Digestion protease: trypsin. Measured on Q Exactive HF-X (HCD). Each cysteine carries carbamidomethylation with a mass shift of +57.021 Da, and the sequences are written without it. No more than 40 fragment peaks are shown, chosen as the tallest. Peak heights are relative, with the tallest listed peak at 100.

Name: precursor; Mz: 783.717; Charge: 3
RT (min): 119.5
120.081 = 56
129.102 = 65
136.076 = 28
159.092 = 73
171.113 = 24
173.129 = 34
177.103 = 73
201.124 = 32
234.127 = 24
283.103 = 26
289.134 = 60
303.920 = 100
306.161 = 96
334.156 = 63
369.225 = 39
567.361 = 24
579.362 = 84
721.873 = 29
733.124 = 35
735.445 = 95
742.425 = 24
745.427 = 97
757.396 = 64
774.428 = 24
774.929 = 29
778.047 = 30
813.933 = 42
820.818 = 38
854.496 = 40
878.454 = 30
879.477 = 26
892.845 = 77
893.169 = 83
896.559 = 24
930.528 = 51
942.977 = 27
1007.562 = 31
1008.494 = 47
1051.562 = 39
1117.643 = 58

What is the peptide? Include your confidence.
#1 WFMEEIAYDITAHYPLPPR (confidence 99%)

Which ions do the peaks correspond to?
120.081: imm. F, 136.076: imm. Y, 159.092: imm. W, 306.161: a2, 334.156: b2, 369.225: y3, 579.362: y5, 721.873: y12++, 742.425: y6, 757.396: y13++, 778.047: prec-NH3+++, 813.933: y14++, 878.454: y15++, 879.477: y7, 942.977: y16++, 1008.494: y17++, 1051.562: y9